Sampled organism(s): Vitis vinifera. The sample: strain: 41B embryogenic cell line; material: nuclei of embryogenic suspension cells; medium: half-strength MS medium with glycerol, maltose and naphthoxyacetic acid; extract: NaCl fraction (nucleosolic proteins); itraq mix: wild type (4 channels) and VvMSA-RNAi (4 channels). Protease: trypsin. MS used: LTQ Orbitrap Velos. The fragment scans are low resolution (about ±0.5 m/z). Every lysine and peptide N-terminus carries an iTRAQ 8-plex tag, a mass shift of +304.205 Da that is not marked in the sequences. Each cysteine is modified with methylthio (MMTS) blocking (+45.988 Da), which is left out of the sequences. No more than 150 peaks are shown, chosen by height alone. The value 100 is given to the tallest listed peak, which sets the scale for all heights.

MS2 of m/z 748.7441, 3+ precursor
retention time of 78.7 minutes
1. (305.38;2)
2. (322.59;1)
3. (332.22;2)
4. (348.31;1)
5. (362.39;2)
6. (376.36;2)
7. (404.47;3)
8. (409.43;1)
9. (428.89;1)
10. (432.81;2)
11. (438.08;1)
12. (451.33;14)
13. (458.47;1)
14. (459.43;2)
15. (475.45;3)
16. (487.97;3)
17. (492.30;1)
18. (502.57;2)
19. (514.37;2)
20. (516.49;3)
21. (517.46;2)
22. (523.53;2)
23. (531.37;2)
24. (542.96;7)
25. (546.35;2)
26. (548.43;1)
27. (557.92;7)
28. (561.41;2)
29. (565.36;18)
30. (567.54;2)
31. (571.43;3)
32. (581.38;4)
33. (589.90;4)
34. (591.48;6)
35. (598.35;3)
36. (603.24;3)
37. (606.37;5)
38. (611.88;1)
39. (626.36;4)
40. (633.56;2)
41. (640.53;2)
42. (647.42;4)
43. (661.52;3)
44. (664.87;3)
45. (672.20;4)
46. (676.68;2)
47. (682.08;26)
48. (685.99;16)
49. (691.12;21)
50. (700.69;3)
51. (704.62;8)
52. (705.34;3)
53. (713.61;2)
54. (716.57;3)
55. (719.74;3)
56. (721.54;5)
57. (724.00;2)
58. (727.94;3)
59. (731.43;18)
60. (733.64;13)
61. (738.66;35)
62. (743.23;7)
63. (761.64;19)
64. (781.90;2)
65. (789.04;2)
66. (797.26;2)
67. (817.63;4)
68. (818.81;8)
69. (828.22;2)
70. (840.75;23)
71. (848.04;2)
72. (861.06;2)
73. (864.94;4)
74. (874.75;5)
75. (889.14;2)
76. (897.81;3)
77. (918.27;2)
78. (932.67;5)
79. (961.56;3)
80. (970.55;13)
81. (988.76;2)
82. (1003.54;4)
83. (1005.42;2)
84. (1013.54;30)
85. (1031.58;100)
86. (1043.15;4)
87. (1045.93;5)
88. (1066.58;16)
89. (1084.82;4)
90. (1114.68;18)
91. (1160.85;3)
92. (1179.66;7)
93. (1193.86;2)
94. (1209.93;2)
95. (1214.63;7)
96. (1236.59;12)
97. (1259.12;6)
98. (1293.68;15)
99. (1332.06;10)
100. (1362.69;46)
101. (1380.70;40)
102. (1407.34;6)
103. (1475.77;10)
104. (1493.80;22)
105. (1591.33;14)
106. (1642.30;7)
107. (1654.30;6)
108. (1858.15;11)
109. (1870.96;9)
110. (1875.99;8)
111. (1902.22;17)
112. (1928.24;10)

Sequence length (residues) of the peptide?
The peptide is 14 residues long.

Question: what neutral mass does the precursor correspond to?
First m/z − 1.00728, then × 3: 2243.210 Da.

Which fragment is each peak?
451.33: y1, 565.36: y2, 432.81: y4^2, 1066.58: y6, 661.52: b3, 817.63: b5, 1031.58: b7, 516.49: b7^2, 589.90: b8^2, 1293.68: b9, 647.42: b9^2, 1380.70: b10, 691.12: b10^2, 1493.80: b11, 840.75: b12^2, 598.35: y7-H2O^2, 705.34: y9-H2O^2, 848.04: y12-H2O^2, 1013.54: b7-H2O, 1362.69: b10-H2O, 682.08: b10-H2O^2, 1475.77: b11-H2O, 738.66: b11-H2O^2

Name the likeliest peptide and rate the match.
VQEGVDVFDSIWNK, probability 99%

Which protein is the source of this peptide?
CCR4-NOT transcription complex subunit 3 (Cnot3_0, A0A438JKS8), residues 18 to 31 (not unique: other genes encoding it, 3).

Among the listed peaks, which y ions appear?
y1, y2, y4 and y6.

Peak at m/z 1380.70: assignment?
The m/z 1380.70 peak is b10, meaning the first 10 residues (VQEGVDVFDS), charge 1+.